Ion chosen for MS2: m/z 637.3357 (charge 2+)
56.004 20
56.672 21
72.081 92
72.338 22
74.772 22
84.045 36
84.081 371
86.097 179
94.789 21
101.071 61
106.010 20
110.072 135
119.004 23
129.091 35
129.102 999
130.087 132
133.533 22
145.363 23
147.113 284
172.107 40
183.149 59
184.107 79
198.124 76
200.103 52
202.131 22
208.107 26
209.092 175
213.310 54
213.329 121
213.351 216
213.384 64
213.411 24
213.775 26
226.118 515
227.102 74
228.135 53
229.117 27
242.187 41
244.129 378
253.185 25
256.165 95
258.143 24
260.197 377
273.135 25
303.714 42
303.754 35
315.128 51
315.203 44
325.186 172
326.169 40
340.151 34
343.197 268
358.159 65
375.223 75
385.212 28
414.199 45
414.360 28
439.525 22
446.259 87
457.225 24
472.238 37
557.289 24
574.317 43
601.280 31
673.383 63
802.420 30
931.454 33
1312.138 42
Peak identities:
147.113  y1
260.197  y2
375.223  y3
446.259  y4
574.317  y5
673.383  y6
802.420  y7
244.129  b2
343.197  b3
472.238  b4
601.280  b5
129.102  y1-H2O
130.087  y1-NH3
242.187  y2-H2O
557.289  y5-NH3
226.118  b2-H2O
227.102  b2-NH3
325.186  b3-H2O
326.169  b3-NH3
315.203  a3
172.107  int. QA-CO
200.103  int. QA
228.135  int. VQ
229.117  int. VE
315.128  int. QAD
340.151  int. VEE-H2O
358.159  int. VEE
414.199  int. VQAD
457.225  int. VEEV
72.081  V immonium
84.045  E-H2O immonium
84.081  K-NH3 immonium
86.097  L/I immonium
101.071  Q immonium
Possible identities:
1. DKVEEVQADLK (99%)
PTMs: none
Elemental formula: C54H92N14O21
Matched intensity: 74%
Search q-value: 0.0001
Species: Fructobacillus tropaeoli
Measured neutral mass: 1272.657 Da

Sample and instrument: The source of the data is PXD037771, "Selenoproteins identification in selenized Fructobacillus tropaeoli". The sample under study is from Fructobacillus tropaeoli. Experimental condition: strain: CRL 2034; material: cell-free extract; medium: MRSf; time: 24 h growth; extract: size-exclusion chromatography selenium peak fraction, trypsin digest. For digestion, trypsin was used. Spectra were recorded on Q Exactive HF using HCD fragmentation.